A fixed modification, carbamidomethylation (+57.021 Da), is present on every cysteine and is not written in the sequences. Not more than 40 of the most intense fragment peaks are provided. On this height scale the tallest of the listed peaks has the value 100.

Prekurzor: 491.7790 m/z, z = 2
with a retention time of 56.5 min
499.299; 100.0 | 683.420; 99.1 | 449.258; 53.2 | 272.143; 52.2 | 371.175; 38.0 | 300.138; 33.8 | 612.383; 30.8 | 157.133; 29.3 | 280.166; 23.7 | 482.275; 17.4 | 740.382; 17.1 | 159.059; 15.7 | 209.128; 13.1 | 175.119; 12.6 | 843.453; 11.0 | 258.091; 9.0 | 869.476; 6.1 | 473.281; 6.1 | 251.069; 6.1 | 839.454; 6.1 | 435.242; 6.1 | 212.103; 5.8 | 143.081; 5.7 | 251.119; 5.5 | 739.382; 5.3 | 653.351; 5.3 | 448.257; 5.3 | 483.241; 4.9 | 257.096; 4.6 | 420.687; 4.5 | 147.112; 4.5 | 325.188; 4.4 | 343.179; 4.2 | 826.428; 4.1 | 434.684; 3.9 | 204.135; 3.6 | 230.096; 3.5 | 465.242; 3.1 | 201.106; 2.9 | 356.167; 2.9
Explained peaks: 175.119 y1 +R | 499.299 y4 +PNL | 612.383 y5 +I | 683.420 y6 +A | 843.453 y7 +C | 300.138 b2 +(+26.02)-LC | 371.175 b3 +A | 482.275 y4-NH3 | 826.428 y7-NH3 | 272.143 a2 | 343.179 a3 | 212.103 int PN | 325.188 int IPN
Match: (+26.02)-LCAIPNLR
Match confidence: 90%
Monoisotopic mass: 981.5430 Da | Error: +0.5 ppm | Matched intensity: 62% | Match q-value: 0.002 | Protein: Albumin (Alb, P07724) | Protein positions: 98-105 | Organism: Mus musculus

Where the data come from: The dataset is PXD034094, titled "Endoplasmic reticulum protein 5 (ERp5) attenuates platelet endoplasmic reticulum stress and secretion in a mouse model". Taxon: Mus musculus. Recorded for this sample: genotype: wild type; material: platelet releasate; treatment: thrombin 0.5 U/ml; time: 5 min; sex: male. The sample was digested using trypsin. Fragmentation by HCD; spectra measured on Q Exactive HF.